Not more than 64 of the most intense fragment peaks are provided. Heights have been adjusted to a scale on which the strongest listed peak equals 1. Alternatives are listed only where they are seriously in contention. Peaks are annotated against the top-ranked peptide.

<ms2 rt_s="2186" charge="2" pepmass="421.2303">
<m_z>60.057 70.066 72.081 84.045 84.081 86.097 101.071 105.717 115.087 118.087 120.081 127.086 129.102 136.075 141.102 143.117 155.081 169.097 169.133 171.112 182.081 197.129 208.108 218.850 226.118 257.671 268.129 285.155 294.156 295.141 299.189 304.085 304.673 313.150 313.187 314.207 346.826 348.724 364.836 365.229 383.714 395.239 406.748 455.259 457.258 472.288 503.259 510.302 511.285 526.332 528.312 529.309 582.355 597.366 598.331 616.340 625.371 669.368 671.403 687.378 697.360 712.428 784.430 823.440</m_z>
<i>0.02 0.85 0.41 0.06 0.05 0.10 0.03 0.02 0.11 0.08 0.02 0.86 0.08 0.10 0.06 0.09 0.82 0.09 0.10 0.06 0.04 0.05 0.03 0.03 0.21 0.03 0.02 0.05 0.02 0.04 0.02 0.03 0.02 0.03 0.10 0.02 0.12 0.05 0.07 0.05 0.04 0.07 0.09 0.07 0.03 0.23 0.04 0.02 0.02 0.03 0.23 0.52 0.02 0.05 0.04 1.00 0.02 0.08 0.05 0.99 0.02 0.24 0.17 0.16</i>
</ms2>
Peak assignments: y4 = 472.288, y5 +G = 529.309, y6 +S = 616.340, y7 +A = 687.378, y8 +P = 784.430, b2 +GP = 155.081, b3 +A = 226.118, b4 +S = 313.150, y4-NH3 = 455.259, y6-H2O = 598.331, y7-H2O = 669.368, y8-H2O²⁺ = 383.714, b3-H2O = 208.108, b4-H2O = 295.141, a2 = 127.086, a4 = 285.155, internal PA-CO = 141.102, internal PA = 169.097, Imm-P = 70.066, Imm-L/I = 86.097
Candidates: {"GPASGPRSL": "secure, 99%"}
Modifications: none; Chemical formula: C35H60N12O12; Matched intensity: 68%; Backbone bonds with an ion: 5 of 8; Taxon: Homo sapiens; Observed mass: 840.446 Da; Order not shown by the fragments: P6-L9

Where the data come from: This one is from Homo sapiens. The sample: extract: MHC class I immunoprecipitated peptides. Which protease was used? None; the peptides were measured undigested. Acquired on orbitrap.